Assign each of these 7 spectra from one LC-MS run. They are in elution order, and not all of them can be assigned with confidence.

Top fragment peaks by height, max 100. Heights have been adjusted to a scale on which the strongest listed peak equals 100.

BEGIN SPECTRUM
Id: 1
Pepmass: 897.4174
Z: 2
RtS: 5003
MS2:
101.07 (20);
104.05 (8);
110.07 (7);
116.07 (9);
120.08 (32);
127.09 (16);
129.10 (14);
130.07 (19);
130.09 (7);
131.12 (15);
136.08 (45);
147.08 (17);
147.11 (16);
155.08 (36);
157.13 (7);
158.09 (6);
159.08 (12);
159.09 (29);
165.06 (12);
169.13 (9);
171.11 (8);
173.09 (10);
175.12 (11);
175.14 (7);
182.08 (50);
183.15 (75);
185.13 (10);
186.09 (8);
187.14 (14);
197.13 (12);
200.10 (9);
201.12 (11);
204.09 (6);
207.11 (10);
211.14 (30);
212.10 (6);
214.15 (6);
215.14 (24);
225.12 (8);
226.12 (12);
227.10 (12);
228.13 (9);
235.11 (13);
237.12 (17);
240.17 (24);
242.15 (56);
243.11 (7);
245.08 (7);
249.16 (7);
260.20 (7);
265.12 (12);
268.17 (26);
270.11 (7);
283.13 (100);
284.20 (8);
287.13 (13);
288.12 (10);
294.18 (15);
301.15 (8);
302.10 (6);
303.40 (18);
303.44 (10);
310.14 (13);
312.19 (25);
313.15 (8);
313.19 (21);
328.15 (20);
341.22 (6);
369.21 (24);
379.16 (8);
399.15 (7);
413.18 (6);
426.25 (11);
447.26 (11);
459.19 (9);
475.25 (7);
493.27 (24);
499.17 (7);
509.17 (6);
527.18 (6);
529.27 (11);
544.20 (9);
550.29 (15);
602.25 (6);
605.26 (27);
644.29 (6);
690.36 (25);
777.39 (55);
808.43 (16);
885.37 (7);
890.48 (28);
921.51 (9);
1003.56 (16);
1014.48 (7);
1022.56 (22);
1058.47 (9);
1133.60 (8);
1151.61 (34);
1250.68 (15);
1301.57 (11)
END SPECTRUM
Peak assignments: 101.07 Imm-Q | 136.08 Imm-Y | 159.09 Imm-W | 182.08 y1 | 214.15 a2 | 225.12 b2-NH3 | 242.15 b2 | 265.12 y2-H2O | 268.17 internal-GPI | 283.13 y2 | 288.12 internal-ATD | 294.18 internal-PIT-H2O | 301.15 internal-QAT | 302.10 internal-GDE | 312.19 internal-PIT | 313.19 b3 | 369.21 internal-GPIT | 475.25 y4-H2O | 493.27 y4 | 529.27 b5 | 550.29 y5 | 1058.47 b10 | 1301.57 b12
Potential peptides:
  IQATDLDGDEWGPITY 99%
Theoretical neutral mass: 1792.8156 Da; Neutral mass: 1792.820 Da

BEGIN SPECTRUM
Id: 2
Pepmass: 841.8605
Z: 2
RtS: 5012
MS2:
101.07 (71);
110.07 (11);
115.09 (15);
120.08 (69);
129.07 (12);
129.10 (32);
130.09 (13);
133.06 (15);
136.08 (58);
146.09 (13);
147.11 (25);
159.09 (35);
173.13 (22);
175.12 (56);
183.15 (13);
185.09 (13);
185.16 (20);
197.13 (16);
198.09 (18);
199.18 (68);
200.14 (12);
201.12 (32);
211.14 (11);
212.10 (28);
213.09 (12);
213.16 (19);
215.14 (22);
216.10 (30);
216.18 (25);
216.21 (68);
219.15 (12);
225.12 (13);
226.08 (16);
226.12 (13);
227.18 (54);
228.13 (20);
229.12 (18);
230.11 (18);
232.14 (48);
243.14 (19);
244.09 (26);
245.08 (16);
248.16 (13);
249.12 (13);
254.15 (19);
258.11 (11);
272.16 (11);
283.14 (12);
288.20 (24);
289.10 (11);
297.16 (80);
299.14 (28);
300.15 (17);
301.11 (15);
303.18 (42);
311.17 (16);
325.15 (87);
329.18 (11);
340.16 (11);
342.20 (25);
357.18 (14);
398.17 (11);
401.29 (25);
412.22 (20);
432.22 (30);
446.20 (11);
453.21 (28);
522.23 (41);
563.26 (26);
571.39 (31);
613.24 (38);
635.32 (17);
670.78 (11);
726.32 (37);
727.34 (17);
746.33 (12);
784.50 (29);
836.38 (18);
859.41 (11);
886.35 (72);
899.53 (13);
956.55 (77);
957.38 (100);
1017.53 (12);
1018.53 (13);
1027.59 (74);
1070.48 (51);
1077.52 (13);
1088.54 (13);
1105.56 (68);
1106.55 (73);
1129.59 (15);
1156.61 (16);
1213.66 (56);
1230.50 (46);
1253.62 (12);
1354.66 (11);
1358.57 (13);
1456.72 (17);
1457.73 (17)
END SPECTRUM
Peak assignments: 101.07 Imm-Q | 136.08 Imm-Y | 175.12 y1 | 198.09 a3 | 226.08 b3 | 232.14 y2 | 258.11 internal-EAG | 297.16 a4 | 303.18 y3 | 325.15 b4 | 432.22 y4 | 453.21 b5 | 563.26 y5 | 613.24 b6 | 670.78 y11-H2O++ | 726.32 b7 | 886.35 y7 | 957.38 b9 | 1070.48 y9 | 1230.50 y10 | 1358.57 y11
Potential peptides:
  AN[Ammonia-loss]GVQC[Carbamidomethyl]LAC[Carbamidomethyl]YMEAGR 70%
Neutral mass: 1681.706 Da

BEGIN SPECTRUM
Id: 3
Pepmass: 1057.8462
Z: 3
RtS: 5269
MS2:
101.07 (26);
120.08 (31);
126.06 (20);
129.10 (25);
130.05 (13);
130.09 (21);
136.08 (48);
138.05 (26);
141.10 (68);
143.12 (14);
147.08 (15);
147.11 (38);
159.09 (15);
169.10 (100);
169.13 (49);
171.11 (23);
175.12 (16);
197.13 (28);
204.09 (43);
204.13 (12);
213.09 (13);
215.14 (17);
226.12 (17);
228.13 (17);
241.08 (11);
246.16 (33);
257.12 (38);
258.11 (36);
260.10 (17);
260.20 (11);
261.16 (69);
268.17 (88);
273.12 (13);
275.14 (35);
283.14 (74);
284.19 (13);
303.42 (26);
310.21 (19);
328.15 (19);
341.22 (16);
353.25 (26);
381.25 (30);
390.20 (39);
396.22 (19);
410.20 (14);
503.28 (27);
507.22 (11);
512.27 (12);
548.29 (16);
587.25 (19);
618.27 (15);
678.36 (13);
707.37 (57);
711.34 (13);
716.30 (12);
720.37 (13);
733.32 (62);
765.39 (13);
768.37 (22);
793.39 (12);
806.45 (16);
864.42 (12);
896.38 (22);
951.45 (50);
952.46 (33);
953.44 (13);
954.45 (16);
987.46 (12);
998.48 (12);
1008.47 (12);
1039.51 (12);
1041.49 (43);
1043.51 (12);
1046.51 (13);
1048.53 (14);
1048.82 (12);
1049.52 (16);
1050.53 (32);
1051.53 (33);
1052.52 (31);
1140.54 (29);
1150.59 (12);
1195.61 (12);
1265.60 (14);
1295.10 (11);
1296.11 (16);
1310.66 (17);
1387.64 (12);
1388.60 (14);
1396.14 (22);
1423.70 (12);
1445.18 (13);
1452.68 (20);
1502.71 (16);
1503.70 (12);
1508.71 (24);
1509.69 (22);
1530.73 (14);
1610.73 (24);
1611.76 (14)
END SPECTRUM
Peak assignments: 101.07 Imm-Q | 129.10 y1-H2O | 130.09 y1-NH3 | 147.11 y1 | 261.16 y2 | 390.20 y3 | 733.32 b6 | 952.46 y8 | 987.46 b17-H2O++ | 1051.53 y9 | 1452.68 y25++ | 1503.70 b26-H2O++
Potential peptides:
  EHHLSEVQNMASEEKLEQVLSSM[Oxidation]KENK with an M+1 precursor 55%
Neutral mass: 3170.517 Da (M+1 peak)

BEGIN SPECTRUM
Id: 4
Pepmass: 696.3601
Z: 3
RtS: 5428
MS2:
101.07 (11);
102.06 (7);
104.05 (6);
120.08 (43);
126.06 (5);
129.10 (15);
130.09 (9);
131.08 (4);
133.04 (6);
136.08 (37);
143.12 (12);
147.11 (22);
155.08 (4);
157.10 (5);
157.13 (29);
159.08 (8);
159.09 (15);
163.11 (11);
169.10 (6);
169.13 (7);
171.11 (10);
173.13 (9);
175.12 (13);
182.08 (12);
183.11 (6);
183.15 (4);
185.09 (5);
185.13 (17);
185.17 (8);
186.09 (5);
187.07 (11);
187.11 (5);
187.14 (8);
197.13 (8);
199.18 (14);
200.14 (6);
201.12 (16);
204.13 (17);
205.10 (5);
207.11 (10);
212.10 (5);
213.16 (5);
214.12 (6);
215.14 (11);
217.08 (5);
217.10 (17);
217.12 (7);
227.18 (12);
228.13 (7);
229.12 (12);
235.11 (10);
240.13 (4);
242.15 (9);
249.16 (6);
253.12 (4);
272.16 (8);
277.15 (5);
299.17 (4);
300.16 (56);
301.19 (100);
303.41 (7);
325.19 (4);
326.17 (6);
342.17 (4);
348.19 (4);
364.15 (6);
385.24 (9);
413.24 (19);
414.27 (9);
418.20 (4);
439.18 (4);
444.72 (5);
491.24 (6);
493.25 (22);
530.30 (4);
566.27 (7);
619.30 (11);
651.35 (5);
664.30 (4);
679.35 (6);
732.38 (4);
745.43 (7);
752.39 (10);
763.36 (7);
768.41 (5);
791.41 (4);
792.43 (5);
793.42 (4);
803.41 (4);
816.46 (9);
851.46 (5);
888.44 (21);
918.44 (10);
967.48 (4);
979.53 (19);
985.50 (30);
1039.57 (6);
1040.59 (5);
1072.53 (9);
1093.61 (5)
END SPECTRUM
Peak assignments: 101.07 Imm-Q | 102.06 Imm-E | 129.10 y1-H2O | 130.09 y1-NH3 | 133.04 Imm-C(cam) | 147.11 y1 | 157.13 a2 | 159.09 Imm-W | 185.13 b2 | 272.16 a3 | 300.16 b3 | 385.24 a4 | 413.24 b4 | 439.18 internal-PPED | 444.72 y7++ | 493.25 y8++ | 530.30 y4-NH3 | 888.44 y7 | 967.48 y8-H2O | 985.50 y8 | 1072.53 y9
Potential peptides:
  AIDLLQSC[Carbamidomethyl]LSPPEDTLWK with an M+1 precursor 90%
Theoretical neutral mass: 2085.0452 Da; Neutral mass: 2086.058 Da (M+1 peak)

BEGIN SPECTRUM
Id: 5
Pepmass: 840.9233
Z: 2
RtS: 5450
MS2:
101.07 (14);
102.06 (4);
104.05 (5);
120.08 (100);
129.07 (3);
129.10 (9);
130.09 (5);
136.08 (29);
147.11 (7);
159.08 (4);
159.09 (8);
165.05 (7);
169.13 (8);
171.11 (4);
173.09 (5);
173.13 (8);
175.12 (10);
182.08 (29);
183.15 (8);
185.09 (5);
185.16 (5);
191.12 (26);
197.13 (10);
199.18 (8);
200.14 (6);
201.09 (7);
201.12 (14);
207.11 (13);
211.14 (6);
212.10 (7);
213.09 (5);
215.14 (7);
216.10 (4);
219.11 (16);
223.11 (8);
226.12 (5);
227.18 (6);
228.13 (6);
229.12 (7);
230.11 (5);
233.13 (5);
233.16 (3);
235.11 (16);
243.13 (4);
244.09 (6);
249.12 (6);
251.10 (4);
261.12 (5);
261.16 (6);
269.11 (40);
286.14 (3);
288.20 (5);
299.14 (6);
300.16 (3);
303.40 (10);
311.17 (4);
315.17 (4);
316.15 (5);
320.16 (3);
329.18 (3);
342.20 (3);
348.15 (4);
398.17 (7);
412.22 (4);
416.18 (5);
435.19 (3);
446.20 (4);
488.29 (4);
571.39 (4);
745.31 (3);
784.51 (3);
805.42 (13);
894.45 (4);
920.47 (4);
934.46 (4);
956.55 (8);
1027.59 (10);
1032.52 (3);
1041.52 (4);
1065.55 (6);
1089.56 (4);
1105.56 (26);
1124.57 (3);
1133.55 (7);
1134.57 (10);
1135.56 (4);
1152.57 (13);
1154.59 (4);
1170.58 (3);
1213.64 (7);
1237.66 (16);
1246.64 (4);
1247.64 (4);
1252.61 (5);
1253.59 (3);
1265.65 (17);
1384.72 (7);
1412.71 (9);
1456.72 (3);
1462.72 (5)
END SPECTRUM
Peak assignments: 120.08 Imm-F | 136.08 Imm-Y | 173.13 internal-SI-CO | 182.08 y1 | 191.12 a2 | 197.13 internal-LT-H2O | 201.12 internal-SI | 207.11 internal-FS-CO | 215.14 internal-LT | 219.11 b2 | 229.12 internal-DL | 233.13 internal-PY-CO | 233.16 internal-IF-CO | 235.11 internal-FS | 249.12 internal-FT | 251.10 y2-H2O | 261.12 internal-PY | 261.16 internal-IF | 269.11 y2 | 320.16 b3 | 348.15 internal-PYS | 398.17 y3-H2O | 416.18 y3 | 435.19 b4 | 805.42 b7 | 1032.52 y8 | 1065.55 b9 | 1124.57 a10 | 1133.55 y9 | 1152.57 b10 | 1237.66 a11 | 1246.64 y10 | 1247.64 b11-H2O | 1265.65 b11 | 1384.72 a12 | 1412.71 b12 | 1462.72 y12
Potential peptides:
  AFTDLTRPYSIFSY 99%
Theoretical neutral mass: 1679.8195 Da; Neutral mass: 1679.832 Da

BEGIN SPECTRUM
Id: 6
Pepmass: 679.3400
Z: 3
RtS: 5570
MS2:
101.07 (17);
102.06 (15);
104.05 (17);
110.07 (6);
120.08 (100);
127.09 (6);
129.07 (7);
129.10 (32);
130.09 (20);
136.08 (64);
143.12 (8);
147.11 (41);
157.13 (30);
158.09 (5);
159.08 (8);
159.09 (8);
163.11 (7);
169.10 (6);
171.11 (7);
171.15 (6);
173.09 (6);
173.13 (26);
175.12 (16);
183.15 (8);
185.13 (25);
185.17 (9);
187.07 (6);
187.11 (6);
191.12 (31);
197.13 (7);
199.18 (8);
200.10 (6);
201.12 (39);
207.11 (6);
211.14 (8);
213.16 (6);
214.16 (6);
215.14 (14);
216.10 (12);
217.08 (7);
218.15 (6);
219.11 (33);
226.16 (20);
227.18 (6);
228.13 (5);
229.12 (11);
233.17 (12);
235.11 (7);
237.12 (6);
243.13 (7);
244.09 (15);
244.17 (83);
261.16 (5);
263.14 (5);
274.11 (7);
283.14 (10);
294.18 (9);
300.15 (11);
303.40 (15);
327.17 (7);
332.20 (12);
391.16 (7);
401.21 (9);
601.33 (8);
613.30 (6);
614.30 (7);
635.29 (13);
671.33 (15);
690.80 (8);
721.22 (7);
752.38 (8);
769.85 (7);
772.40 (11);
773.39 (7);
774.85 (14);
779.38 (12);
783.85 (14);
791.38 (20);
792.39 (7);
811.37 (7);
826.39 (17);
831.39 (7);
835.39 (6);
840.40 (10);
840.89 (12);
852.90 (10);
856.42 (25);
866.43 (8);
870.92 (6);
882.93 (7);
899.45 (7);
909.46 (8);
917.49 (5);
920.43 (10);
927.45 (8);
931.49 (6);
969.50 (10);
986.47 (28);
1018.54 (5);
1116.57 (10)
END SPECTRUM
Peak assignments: -
Potential peptides: no peptide assigned
Neutral mass: 2034.998 Da

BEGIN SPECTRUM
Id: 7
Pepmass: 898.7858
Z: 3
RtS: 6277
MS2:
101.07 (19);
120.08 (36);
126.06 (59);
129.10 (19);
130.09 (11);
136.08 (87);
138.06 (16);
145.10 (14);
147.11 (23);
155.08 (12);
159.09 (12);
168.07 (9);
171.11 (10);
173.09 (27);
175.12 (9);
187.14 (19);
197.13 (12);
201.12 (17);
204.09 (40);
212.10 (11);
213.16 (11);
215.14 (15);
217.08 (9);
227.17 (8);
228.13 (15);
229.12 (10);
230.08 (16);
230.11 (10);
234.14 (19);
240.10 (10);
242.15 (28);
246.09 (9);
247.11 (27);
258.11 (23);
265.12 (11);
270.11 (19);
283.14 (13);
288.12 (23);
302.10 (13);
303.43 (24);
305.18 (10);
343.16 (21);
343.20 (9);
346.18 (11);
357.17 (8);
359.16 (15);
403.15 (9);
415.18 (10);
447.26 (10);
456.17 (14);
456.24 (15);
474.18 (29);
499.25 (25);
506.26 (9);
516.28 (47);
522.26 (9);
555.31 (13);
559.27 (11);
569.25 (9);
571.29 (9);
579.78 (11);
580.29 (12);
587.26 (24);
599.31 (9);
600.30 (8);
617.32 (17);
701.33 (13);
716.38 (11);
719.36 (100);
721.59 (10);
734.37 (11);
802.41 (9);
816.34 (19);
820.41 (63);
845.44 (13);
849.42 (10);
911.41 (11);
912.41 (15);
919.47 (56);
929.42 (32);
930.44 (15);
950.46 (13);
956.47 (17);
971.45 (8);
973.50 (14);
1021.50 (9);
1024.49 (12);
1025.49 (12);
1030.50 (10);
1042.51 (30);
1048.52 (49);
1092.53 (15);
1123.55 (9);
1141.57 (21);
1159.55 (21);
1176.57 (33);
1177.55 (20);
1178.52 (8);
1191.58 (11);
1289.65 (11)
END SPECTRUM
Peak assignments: 101.07 Imm-Q | 129.10 y1-H2O | 130.09 y1-NH3 | 136.08 Imm-Y | 145.10 a2 | 147.11 y1 | 155.08 b2-H2O | 173.09 b2 | 187.14 internal-TL-CO | 197.13 internal-TL-H2O | 201.12 internal-VT | 213.16 internal-LV | 215.14 internal-TL | 217.08 internal-TD | 227.17 internal-IL | 228.13 internal-IN | 229.12 internal-DI | 230.08 internal-ND | 230.11 internal-QE-CO | 234.14 y2 | 240.10 internal-QE-H2O | 242.15 internal-LQ | 247.11 internal-YT-H2O | 258.11 internal-QE | 265.12 internal-YT | 270.11 b3-H2O | 288.12 b3 | 302.10 internal-DAD | 305.18 y3 | 343.16 internal-DIN | 343.20 internal-TLQ | 357.17 internal-QEV | 359.16 b4 | 403.15 internal-TDAD | 415.18 internal-PN[HexNAc] | 456.17 b5-H2O | 456.24 internal-INDI | 474.18 b5 | 506.26 internal-YTLQ | 559.27 a6 | 569.25 b6-H2O | 579.78 y9-H2O++ | 580.29 y9-H2O++ 13C | 587.26 b6 | 719.36 y5 | 816.34 b8 | 820.41 y6 | 911.41 b9-H2O | 919.47 y7 | 929.42 b9 | 1024.49 b10-H2O | 1025.49 b10-H2O 13C | 1030.50 y8-H2O | 1042.51 b10 | 1048.52 y8 | 1141.57 b11 | 1159.55 y9-NH3 | 1176.57 y9 | 1289.65 y10
Potential peptides:
  ATDADINDILVYTLQEVTPN[HexNAc]ASK 60%
  ATDADINDILVYTLQEVT[HexNAc]PNASK 30%
Neutral mass: 2693.336 Da

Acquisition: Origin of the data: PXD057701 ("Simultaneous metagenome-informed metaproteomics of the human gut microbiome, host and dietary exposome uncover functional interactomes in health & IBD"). Species listed for the study: Homo sapiens and Mus musculus. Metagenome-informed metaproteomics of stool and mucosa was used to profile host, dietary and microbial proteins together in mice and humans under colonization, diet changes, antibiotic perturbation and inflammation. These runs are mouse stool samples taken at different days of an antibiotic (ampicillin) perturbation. Cleavage enzyme: trypsin. Method used for fragmentation: HCD.